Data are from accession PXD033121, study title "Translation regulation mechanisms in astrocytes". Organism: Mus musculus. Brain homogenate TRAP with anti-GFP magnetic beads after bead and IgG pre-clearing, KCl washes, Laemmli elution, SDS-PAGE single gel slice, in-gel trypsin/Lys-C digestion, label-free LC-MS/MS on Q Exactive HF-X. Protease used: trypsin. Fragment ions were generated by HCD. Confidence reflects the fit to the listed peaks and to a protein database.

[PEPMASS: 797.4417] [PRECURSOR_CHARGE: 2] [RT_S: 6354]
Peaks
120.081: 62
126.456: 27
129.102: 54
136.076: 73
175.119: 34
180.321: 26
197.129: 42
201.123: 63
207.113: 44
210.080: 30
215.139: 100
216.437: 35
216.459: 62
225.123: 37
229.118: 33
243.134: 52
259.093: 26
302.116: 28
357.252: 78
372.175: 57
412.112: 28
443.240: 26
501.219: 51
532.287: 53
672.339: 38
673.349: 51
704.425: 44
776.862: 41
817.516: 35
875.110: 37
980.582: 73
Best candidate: (ac)-SLEEIYLFSLPIK
Conf.: probable
Mods: acetylation on the N-terminus
Elemental formula: C77H120N14O22
Calculated mass: 1592.8702 Da
Precursor mass error: -0.8 ppm
Protein: Small ribosomal subunit protein uS5 (Rps2, P25444)
Protein positions: 77-89
Observed mass: 1592.869 Da
Residues whose order the peaks leave open: S1-L2, L7-L10, P11-K13
Fragment assignments:
| m/z | ion |
|---|---|
| 120.081 | Imm-F |
| 129.102 | y(1)-H2O |
| 136.076 | Imm-Y |
| 201.123 | internal-SL |
| 215.139 | a(2) |
| 225.123 | b(2)-H2O |
| 243.134 | b(2) |
| 259.093 | internal-EE |
| 357.252 | y(3) |
| 372.175 | b(3) |
| 501.219 | b(4) |
| 817.516 | y(7) |
| 980.582 | y(8) |